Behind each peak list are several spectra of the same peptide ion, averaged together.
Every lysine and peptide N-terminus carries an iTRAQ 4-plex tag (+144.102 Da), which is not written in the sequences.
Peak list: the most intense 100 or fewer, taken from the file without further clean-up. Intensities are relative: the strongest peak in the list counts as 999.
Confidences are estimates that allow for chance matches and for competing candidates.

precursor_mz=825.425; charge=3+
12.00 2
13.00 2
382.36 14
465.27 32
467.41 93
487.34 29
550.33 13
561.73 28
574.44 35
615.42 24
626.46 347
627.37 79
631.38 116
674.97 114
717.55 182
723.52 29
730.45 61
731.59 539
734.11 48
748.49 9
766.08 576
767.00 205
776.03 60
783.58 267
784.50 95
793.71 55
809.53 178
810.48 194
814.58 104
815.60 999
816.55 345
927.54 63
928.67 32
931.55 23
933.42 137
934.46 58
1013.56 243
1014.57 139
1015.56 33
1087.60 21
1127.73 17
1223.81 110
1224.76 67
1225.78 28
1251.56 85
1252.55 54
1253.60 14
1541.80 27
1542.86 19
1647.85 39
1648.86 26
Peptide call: RGM[+15.9949]DVVDM[+15.9949]GNPLSVPVGGATLGR
Assignment confidence: 0.99
Other candidates: -
Intensity explained: 70%
Backbone bonds with an ion: 9 of 22
Order taken from the database: G2-D7, M8-N10, S13-V14, G18-R23
Peak assignments: 815.60 b14-H2O++; 766.08 b13-H2O++; 731.59 b12++; 626.46 b10++; 1013.56 y11; 810.48 y9-NH3; 809.53 y9-H2O; 1014.57 y11 13C; 933.42 b7; 631.38 y7; 674.97 b11++; 1223.81 y13; 467.41 b7++; 1251.56 b10; 1224.76 y13 13C; 730.45 y8; 934.46 b7 13C; 1252.55 b10 13C; 1647.85 b14; 574.44 y6; 487.34 b3-H2O; 1541.80 y16; 1648.86 b14 13C; 1087.60 y22++; 1542.86 y16 13C

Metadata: Source species: Arabidopsis thaliana. Fragmented using CID. Fragment tolerance: 0.5 m/z.